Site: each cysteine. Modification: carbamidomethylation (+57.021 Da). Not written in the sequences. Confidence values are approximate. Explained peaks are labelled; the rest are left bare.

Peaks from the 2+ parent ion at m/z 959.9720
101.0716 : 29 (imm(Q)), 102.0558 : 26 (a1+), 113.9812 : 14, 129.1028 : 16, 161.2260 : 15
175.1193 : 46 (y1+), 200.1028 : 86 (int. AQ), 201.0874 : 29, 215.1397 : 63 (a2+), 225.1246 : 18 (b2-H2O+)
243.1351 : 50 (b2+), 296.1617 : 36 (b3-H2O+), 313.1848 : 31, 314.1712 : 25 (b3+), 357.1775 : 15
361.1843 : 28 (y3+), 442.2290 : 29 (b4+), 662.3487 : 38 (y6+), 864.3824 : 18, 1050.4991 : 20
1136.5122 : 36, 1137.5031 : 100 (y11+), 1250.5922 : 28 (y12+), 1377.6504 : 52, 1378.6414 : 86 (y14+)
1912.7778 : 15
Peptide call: EIAQVGAISAN(+0.98)SDTSIGER (0.85)
Mods: deamidation on N11; Chemical formula: C78H131N23O33; Mass error: +0.8 ppm; Bond coverage: 9 of 18; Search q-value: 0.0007; Order not fixed by the main ion series: E1-I2, G6-A7, S9-D13, T14-I16, G17-E18

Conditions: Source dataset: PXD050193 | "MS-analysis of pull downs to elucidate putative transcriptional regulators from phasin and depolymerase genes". This one is from Cupriavidus necator H16. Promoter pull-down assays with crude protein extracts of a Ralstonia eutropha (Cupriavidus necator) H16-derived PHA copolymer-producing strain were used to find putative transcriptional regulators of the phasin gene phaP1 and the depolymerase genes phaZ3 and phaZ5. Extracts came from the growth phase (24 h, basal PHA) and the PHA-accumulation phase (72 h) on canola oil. Sample conditions: strain: Re2058/pCB113 (derived from H16); material: promoter pull-down eluate from crude protein extract; medium: mineral salts medium with canola oil and urea; treatment: promoter DNA pull-down. The proteins were cleaved with trypsin. Source instrument: Q Exactive HF. Note that fragments of known charge are reported as if singly charged.